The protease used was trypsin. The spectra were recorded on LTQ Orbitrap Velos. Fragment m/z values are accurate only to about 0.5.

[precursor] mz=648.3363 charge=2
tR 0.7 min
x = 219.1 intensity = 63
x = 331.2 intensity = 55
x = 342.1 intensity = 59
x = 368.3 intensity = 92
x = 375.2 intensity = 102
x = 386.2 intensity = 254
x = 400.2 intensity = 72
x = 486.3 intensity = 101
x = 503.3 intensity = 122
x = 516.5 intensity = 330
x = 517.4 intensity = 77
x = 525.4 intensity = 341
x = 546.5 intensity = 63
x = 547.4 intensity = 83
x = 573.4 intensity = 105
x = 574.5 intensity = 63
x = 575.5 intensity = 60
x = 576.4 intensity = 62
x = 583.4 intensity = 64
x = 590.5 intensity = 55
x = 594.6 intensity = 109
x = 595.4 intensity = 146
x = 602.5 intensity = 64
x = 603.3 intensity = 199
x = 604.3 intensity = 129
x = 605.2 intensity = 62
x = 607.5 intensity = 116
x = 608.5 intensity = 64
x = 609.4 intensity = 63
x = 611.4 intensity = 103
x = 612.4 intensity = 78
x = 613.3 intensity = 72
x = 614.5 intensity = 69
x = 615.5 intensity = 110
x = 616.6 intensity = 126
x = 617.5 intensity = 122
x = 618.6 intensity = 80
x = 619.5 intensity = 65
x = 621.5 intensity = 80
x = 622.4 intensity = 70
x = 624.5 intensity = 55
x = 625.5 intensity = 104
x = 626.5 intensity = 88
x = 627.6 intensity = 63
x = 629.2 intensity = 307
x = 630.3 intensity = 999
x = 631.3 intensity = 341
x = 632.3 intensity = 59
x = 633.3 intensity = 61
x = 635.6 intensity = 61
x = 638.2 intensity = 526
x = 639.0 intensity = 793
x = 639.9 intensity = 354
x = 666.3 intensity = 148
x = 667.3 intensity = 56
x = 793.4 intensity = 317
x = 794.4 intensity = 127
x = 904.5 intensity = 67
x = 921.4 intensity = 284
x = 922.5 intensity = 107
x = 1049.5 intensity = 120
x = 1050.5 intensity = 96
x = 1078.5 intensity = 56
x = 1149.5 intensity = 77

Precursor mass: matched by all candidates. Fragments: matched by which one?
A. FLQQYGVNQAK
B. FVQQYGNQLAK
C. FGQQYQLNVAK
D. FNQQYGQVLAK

B, i.e. FVQQYGNQLAK.

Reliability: 99%
Matched peaks:
219.1: a2
331.2: y3
375.2: b3
486.3: b4-NH3
503.3: b4
525.4: y9 2+
573.4: y5
630.3: y6
631.3: y6 13C
639.0: p-H2O 2+
666.3: b5
667.3: b5 13C
793.4: y7
794.4: y7 13C
904.5: y8-NH3
921.4: y8
922.5: y8 13C
1049.5: y9
1050.5: y9 13C
1078.5: b9
1149.5: b10